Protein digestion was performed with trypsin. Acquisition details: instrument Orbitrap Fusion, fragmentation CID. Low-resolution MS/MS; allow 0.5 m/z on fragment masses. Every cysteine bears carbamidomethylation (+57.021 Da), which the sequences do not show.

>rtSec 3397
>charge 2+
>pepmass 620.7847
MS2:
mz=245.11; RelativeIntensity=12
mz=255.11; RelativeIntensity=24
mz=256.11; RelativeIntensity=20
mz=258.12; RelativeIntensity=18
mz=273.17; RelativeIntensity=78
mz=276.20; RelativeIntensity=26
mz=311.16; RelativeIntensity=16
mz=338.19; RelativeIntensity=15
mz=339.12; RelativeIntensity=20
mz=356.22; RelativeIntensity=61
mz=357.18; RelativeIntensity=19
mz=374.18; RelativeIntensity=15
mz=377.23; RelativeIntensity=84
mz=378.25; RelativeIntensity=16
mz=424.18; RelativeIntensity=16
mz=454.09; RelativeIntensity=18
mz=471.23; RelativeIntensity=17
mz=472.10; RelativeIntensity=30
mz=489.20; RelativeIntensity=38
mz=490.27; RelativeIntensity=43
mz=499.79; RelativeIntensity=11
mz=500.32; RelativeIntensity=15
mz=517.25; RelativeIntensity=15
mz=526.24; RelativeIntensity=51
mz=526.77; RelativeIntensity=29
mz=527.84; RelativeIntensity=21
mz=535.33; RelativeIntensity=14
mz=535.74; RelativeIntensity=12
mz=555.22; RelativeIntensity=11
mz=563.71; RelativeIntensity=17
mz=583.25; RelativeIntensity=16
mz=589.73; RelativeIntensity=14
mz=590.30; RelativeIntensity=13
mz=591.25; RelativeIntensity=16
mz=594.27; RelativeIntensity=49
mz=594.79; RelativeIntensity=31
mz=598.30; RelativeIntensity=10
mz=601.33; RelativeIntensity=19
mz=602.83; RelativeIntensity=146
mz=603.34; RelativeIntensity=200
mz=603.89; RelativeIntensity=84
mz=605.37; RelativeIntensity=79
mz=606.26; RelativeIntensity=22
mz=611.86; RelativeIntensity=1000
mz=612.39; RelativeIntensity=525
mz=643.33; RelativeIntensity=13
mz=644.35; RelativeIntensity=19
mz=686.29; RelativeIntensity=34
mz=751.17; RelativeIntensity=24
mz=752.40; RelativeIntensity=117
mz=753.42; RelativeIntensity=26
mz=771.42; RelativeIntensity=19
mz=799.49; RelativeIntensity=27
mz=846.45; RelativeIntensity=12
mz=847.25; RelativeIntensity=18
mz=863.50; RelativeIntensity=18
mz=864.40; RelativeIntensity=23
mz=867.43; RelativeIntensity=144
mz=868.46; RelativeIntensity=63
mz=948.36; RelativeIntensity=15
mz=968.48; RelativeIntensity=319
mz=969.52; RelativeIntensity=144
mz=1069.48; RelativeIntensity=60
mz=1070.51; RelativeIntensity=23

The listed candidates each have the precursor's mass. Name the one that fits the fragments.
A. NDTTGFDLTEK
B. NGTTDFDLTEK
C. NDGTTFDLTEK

NGTTDFDLTEK, labeled B. Matching b and y ions: 9 for A, 15 for B and 9 for C.

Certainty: 99%
Assigned peaks:
ion	m/z
y2	276.20
y3	377.23
y4	490.27
y5	605.37
y6	752.40
y7	867.43
y8	968.48
y9	1069.48
b3	273.17
b5	489.20
b7	751.17
b8	864.40
y9-18^2+	526.24
b3-18	255.11
b4-18	356.22
b5-17	472.10
p-18^2+	611.86
y3 M+1	378.25
y5 M+1	606.26
y6 M+1	753.42
y7 M+1	868.46
y8 M+1	969.52
y9 M+1	1070.51